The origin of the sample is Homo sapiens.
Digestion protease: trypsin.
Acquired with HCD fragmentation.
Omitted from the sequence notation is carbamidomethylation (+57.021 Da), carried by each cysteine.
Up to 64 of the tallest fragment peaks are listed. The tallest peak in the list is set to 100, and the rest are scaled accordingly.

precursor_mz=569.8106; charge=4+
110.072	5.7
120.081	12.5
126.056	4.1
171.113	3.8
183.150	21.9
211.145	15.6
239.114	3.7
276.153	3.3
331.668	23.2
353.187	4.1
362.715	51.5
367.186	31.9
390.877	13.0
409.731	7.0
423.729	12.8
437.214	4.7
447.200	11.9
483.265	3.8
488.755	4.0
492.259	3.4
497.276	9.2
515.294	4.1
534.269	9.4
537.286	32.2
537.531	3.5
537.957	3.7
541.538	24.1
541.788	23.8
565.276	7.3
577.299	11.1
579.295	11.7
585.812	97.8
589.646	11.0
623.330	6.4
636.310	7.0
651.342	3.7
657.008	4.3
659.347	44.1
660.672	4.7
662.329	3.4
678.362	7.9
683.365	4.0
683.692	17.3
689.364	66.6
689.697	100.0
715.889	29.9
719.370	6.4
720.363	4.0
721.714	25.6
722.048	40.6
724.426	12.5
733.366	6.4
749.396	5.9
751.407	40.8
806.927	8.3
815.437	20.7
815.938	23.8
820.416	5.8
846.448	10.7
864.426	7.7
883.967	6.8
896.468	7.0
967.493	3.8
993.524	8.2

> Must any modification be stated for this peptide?
No, nothing to report.

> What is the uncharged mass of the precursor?
M = (m/z − 1.00728) × 4 = 2275.213 Da.

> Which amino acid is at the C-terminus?
The residue is arginine (R).

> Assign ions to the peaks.
imm H at 110.072; imm F at 120.081; a2 at 183.150; b2 at 211.145; internal TH at 239.114; y6^2+ at 362.715; y10^3+ at 390.877; b8^2+ at 423.729; internal PTTH at 437.214; internal PPHD at 447.200; y8^2+ at 488.755; internal PPTTH at 534.269; y9^2+ at 537.286; y19^4+ at 541.538; y19^4+ isotope at 541.788; internal PTTHQ at 565.276; y10-17^2+ at 577.299; y10^2+ at 585.812; y15^3+ at 589.646; y16^3+ at 623.330; internal PTTHQA at 636.310; y17^3+ at 657.008; y11^2+ at 659.347; internal PPTTHQ at 662.329; y18^3+ at 689.364; y18^3+ isotope at 689.697; y12^2+ at 715.889; y19^3+ at 721.714; y19^3+ isotope at 722.048; y6 at 724.426; y13^2+ at 751.407; y14-17^2+ at 806.927; y14^2+ at 815.437; y14^2+ isotope at 815.938; b8 at 846.448; y15^2+ at 883.967

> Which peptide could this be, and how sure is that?
#1 IPPTTHQALFPPHDARPQPR, very high, 99%